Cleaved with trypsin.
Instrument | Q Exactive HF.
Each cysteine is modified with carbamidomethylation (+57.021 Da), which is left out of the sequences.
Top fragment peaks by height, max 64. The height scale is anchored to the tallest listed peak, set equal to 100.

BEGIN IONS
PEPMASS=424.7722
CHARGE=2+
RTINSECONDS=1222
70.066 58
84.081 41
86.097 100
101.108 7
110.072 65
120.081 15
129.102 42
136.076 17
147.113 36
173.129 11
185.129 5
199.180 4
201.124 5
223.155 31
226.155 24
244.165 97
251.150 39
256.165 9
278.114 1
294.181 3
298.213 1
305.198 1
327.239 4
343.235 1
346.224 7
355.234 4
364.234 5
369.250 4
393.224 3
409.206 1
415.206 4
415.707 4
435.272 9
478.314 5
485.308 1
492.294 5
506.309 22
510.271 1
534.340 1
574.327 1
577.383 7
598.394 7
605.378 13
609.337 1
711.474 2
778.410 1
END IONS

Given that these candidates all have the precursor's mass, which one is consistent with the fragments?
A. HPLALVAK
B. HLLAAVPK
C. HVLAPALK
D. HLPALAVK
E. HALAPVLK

The answer is B, HLLAAVPK.

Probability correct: 0.99
Fragment matches: y1 147.11 | y2 244.17 | y3 343.24 | y5 485.31 | y6 598.39 | y7 711.47 | b2 251.15 | b3 364.23 | b4 435.27 | b5 506.31 | b6 605.38 | y1-H2O 129.10 | y2-H2O 226.16 | b3-H2O 346.22 | a2 223.16 | a5 478.31 | a6 577.38 | int. LA 185.13 | int. LAA 256.17 | int. LLA 298.21 | int. LAAV 355.23 | int. LLAA 369.25 | P immonium 70.07 | K-NH3 immonium 84.08 | L/I immonium 86.10 | K immonium 101.11 | H immonium 110.07